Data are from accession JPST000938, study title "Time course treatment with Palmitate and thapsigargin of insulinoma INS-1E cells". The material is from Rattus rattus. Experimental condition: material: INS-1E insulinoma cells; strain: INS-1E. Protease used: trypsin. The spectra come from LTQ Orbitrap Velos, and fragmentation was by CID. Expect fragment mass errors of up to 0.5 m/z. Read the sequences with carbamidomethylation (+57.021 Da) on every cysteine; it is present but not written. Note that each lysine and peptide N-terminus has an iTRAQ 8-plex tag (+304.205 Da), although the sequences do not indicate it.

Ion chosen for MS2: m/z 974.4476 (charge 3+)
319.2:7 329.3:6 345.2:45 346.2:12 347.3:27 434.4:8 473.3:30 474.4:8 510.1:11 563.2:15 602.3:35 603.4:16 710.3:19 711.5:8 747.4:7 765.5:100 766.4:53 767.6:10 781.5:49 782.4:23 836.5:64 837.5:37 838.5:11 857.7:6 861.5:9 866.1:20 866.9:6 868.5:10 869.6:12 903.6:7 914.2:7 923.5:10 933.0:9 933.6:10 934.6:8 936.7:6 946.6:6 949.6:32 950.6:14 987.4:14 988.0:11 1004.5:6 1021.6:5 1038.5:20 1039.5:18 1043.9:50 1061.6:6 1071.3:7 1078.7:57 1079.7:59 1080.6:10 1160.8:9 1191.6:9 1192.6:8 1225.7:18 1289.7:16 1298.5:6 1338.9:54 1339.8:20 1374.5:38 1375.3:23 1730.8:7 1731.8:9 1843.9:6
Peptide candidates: {"EEFASTCP(ox)DDEEIELAYEQVAR": 0.70, "other": 0.30}
Neutral mass: 2920.321 Da
Matched peaks: 345.2: y3, 434.4: b1, 473.3: y4, 474.4: y4 iso1, 563.2: b2, 602.3: y5, 603.4: y5 iso1, 710.3: b3, 711.5: b3 iso1, 747.4: y6-H2O, 765.5: y6, 766.4: y6 iso1, 781.5: b4, 782.4: b4 iso1, 836.5: y7, 837.5: y7 iso1, 866.1: b12++, 868.5: b5, 949.6: y8, 950.6: y8 iso1, 987.4: b14++, 1043.9: b15++, 1061.6: y9-NH3, 1071.3: y18++, 1078.7: y9, 1160.8: b17++, 1191.6: y10, 1192.6: y10 iso1, 1338.9: b20++, 1374.5: b21++, 1730.8: b12, 1731.8: b12 iso1, 1843.9: b13